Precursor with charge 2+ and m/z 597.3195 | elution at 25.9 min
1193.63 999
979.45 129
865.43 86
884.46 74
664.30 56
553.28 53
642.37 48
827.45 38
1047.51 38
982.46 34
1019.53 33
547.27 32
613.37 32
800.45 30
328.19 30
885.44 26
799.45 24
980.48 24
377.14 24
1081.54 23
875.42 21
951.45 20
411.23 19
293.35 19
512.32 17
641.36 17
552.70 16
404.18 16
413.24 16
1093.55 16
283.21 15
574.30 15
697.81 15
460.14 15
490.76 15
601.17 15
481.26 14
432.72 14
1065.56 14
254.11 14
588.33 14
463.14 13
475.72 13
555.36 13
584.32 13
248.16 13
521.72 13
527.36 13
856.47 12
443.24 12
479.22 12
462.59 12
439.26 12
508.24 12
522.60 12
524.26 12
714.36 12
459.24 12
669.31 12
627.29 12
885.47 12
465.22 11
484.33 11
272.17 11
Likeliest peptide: ILREEWGYK
Estimated probability: 0.90
Competing matches: n/a
Modified residues: none
Elemental formula: C56H84N14O15
Calculated monoisotopic mass: 1192.6241 Da
Matched intensity: 57%
Backbone bonds with an ion: 5 of 8
Source protein: beta-glucosidase (CCNA_03149, A0A0H3CBJ4)
Neutral mass: 1192.624 Da
Residues the ladder does not order: I1-E4
Fragment assignments: y4 (553.28), b4 (512.32), b5 (641.36), b6 (827.45), b7 (884.46), b8 (1047.51), y5-H2O (664.30), y7-NH3++ (475.72), a4 (484.33), a5 (613.37), a7 (856.47), a8 (1019.53), prec-H2O++ (588.33), prec (1193.63)

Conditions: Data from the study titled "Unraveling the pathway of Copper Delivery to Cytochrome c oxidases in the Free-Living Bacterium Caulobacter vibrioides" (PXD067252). The sample was prepared from Caulobacter vibrioides NA1000. The sample: strain: NA1000; material: whole cells. The proteins underwent trypsin digestion. Data acquired on timsTOF Pro.